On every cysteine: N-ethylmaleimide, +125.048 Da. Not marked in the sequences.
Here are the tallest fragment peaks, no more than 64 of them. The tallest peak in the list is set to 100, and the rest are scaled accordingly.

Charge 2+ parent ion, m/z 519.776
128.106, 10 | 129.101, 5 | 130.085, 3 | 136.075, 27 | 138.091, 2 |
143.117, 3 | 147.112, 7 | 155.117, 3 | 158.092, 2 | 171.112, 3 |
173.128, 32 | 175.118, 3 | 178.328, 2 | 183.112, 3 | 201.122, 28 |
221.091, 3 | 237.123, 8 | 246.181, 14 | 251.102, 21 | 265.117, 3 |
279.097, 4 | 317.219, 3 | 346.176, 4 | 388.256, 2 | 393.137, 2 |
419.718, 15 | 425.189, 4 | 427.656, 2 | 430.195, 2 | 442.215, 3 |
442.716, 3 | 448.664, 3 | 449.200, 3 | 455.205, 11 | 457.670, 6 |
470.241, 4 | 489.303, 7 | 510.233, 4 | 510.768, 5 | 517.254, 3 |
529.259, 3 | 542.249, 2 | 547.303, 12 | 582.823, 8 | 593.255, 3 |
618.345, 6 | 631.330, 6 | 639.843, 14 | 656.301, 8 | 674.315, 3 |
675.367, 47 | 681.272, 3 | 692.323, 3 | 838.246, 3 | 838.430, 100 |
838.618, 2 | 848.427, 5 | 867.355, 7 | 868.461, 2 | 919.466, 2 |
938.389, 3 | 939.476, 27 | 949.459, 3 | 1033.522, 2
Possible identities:
- VTYGETAAVK - 99%
Modified residues: none
Formula: C46H75N11O16
Intensity explained: 66%
Bonds covered: 9 of 9
Neutral mass: 1037.537 Da
Residues the ladder does not order: none
Annotated peaks:
  147.112 y_1
  246.181 y_2
  317.219 y_3
  388.256 y_4
  489.303 y_5
  618.345 y_6
  675.367 y_7
  838.430 y_8
  419.718 y_8^2+
  939.476 y_9
  470.241 y_9^2+
  201.122 b_2
  129.101 y_1-H2O
  130.085 y_1-NH3
  183.112 b_2-H2O
  346.176 b_3-H2O
  173.128 a_2
  510.768 p-H2O^2+
  143.117 AV-CO internal
  171.112 AV internal
  221.091 YG internal
  237.123 TY-CO internal
  265.117 TY internal
  136.075 imm Y

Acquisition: Organisms in this study: Yarrowia lipolytica and Rhodotorula toruloides. The protein sample was treated with trypsin for digestion. Ions fragmented via HCD.